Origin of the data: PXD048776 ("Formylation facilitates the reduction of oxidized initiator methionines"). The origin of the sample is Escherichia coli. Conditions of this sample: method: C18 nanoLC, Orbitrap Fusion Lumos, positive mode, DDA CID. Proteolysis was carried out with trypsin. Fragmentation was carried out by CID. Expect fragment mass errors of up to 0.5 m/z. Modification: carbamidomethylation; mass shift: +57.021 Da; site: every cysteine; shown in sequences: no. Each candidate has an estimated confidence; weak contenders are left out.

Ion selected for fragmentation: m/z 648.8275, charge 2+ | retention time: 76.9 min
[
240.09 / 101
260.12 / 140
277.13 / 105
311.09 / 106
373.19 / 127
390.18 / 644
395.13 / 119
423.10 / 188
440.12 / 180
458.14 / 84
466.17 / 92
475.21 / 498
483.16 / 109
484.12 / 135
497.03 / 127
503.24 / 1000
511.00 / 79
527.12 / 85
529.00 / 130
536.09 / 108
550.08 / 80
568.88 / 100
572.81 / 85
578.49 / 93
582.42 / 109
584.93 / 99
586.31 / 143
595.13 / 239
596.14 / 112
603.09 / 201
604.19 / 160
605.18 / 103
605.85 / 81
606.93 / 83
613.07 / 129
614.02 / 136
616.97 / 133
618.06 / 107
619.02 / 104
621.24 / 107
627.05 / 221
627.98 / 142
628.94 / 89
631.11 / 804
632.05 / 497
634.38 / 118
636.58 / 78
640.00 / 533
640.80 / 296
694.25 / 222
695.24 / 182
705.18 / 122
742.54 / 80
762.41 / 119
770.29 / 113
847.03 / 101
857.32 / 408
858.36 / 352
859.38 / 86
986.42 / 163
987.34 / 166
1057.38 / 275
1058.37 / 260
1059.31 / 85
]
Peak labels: 395.13 -> y3; 466.17 -> y4; 595.13 -> y5; 694.25 -> y6; 857.32 -> y7; 986.42 -> y8; 1057.38 -> y9; 586.31 -> y10++; 240.09 -> b2; 311.09 -> b3; 440.12 -> b4; 603.09 -> b5; 423.10 -> b4-NH3; 640.00 -> precursor-H2O++; 596.14 -> y5 13C
First choice: [Delta:H(2)C(2)]-VNAEYVEAFTK (confidence 75%)